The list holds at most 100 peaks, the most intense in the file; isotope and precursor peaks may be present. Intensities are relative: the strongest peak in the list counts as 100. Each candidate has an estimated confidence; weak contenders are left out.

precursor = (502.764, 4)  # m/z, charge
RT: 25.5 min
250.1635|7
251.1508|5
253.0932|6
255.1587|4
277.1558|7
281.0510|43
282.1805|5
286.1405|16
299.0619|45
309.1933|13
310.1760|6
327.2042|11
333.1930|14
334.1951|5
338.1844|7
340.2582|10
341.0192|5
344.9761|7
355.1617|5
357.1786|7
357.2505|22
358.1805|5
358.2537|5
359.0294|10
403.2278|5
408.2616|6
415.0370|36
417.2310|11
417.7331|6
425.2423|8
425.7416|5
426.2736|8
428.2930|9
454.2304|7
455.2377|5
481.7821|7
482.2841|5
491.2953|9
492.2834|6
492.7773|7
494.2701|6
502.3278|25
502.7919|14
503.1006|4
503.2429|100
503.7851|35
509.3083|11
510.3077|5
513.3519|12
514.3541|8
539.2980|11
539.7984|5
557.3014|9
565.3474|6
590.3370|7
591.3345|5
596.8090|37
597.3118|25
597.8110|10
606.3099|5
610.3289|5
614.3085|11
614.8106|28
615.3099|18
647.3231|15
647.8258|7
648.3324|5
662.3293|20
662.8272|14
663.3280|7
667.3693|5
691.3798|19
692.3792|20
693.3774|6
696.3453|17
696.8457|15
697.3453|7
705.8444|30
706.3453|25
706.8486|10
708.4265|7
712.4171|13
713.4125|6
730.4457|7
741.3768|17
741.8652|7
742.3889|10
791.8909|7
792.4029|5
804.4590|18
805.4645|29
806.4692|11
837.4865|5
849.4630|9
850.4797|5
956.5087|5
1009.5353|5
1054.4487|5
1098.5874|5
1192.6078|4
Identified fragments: y3 357.2505 | y4 428.2930 | y5 565.3474 | y6 712.4171 | y7 849.4630 | y7(2+) 425.2423 | y8(2+) 481.7821 | y9(2+) 539.2980 | y10 1192.6078 | y10(2+) 596.8090 | y11(2+) 662.3293 | y12(2+) 705.8444 | y13(2+) 741.3768 | y14(2+) 791.8909 | b3 327.2042 | b4 426.2736 | b3-18 309.1933 | b3-17 310.1760 | b4-18 408.2616 | b5-18 509.3083 | b7-18 667.3693 | internal API 282.1805 | y3 M+1 358.2537 | y7(2+) M+1 425.7416 | y8(2+) M+1 482.2841 | b5-18 M+1 510.3077 | y9(2+) M+1 539.7984 | y10(2+) M+1 597.3118 | y10(2+) M+2 597.8110 | y11(2+) M+1 662.8272 | y11(2+) M+2 663.3280 | y12(2+) M+1 706.3453 | y12(2+) M+2 706.8486
Likeliest peptide: QVVVTASMDDLHFHAPIK (confidence 0.99)
Explained intensity: 32%; Backbone bonds with an ion: 13 of 17; Observed mass: 2007.027 Da; Order taken from the database: Q1-V3, P16-K18

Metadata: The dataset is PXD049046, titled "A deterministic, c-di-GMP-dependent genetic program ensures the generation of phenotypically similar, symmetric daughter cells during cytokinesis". organism=Myxococcus xanthus. The protein sample was treated with trypsin for digestion. How were the spectra acquired? On Orbitrap Exploris 480, using HCD.